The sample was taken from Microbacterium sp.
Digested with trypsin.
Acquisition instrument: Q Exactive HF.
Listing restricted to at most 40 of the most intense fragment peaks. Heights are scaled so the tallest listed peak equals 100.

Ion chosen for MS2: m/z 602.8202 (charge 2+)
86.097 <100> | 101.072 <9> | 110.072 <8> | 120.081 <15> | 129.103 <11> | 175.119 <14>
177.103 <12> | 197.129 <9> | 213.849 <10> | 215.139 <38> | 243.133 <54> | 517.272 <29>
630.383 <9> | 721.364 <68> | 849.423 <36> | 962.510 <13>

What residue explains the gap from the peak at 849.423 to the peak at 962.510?
Measured gap 113.087 versus residue mass 113.084: a match to leucine or isoleucine (L/I).

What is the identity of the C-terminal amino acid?
That is arginine (R).

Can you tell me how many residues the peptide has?
A total of 11 residues.

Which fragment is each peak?
mz,ion
175.119,y1
517.272,y5
721.364,y7
849.423,y8
962.510,y9
243.133,b2
215.139,a2
86.097,immonium L/I
101.072,immonium Q
120.081,immonium F

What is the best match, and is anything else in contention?
ELIQGFAAAER [0.99]